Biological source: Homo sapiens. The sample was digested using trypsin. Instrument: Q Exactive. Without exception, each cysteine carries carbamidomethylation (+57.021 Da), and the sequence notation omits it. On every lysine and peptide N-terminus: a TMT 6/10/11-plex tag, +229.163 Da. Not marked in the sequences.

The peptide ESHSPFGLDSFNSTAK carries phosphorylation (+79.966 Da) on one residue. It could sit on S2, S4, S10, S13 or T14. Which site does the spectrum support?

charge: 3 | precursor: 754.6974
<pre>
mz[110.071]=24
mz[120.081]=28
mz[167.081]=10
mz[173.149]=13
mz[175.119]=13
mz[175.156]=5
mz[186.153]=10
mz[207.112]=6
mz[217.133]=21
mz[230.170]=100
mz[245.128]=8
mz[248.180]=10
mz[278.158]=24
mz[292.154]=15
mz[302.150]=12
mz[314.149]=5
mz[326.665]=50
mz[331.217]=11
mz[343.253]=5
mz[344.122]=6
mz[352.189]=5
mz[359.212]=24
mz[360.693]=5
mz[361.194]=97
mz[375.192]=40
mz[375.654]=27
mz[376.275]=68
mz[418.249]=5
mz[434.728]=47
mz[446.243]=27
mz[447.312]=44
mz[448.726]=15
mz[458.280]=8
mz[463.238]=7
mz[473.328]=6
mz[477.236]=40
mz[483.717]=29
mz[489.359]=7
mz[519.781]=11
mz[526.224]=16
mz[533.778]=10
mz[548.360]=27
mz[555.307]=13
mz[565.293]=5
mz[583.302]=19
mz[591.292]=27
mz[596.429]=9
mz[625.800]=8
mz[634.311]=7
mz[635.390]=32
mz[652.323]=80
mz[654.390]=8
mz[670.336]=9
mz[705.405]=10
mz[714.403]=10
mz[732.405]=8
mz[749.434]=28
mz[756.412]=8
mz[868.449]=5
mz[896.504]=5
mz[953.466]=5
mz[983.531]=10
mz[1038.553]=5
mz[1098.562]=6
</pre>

The modification lies on S4, hence ESHS(+79.97)PFGLDSFNSTAK. There is a fit between b3^2 at 292.154, b2 at 446.243 and b3 at 583.302 and S4, and none between b3^2 at 292.154, b2 at 446.243 and b3 at 583.302 and S2. ion(s): b4^2 at 375.654, b7^2 at 526.224 and y7 at 983.531 | fits: S4 | does not fit: S10. On the basis of b4^2 at 375.654, y4 at 635.390 and y5 at 749.434, the site that fits is S4, not S13.

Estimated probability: 0.99
Annotation: y1 +K = 376.275, y2 +A = 447.312, y3 +T = 548.360, y4 +S = 635.390, y5 +N = 749.434, y6 +F = 896.504, y7 +S = 983.531, y8 +D = 1098.562, b1 +E = 359.212, b2 +S = 446.243, b3 +H = 583.302, b3^2 = 292.154, b4^2 +S(+79.97) = 375.654, b7^2 +PFG = 526.224, y5-NH3 = 732.405, b3-H2O = 565.293, b4-H3PO4 = 652.323, b4-H3PO4^2 = 326.665, b5-H3PO4^2 = 375.192, b6-H3PO4^2 = 448.726, b7-H3PO4 = 953.466, b7-H3PO4^2 = 477.236, b8-H3PO4^2 = 533.778, b9-H3PO4^2 = 591.292, a1 = 331.217, a2 = 418.249, a3 = 555.307, int PF-CO = 217.133, int PF = 245.128, int PFG = 302.150, immonium H = 110.071, immonium F = 120.081, intact tag = 230.170